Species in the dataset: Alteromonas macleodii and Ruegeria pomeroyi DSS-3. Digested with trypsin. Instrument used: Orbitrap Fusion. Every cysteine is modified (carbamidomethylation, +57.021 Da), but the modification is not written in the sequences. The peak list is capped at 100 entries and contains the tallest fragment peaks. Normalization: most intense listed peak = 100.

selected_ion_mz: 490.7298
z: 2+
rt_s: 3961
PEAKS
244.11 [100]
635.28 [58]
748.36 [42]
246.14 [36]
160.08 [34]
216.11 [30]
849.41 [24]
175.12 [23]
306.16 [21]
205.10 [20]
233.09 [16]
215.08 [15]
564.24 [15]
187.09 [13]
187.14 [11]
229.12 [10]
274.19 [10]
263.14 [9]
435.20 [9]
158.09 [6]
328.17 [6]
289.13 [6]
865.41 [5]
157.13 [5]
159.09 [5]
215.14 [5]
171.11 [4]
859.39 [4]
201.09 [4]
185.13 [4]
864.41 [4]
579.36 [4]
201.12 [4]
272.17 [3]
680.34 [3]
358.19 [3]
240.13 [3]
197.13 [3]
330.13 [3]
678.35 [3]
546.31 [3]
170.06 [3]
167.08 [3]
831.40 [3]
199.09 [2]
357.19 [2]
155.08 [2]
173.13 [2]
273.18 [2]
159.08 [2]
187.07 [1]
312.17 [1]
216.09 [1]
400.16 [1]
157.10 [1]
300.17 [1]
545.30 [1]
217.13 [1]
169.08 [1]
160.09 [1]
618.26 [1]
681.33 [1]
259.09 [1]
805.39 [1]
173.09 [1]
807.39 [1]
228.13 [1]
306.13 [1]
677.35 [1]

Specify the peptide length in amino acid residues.
The peptide has 8 residues.

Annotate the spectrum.
635.28	y5+
748.36	y6+
849.41	y7+
175.12	y1+
306.16	y2+
205.10	a2+
233.09	b2+
215.08	b2-H2O+
564.24	y4+
187.14	internal-TI-CO
435.20	y3+
158.09	y1-NH3+
328.17	b3-H2O+
289.13	y2-NH3+
157.13	internal-IA-CO
215.14	internal-TI
201.09	internal-AE
185.13	internal-IA
197.13	internal-TI-H2O
330.13	internal-AEE
831.40	y7-H2O+
259.09	internal-EE
173.09	internal-AE-CO

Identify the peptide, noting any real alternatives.
MTIAEEMR
Confidence: 99%
Could also be: nothing close

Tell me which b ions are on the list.
b2.

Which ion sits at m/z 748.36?
That's y6+ at m/z 748.36, in other words the last 6 residues (IAEEMR), charge 1+.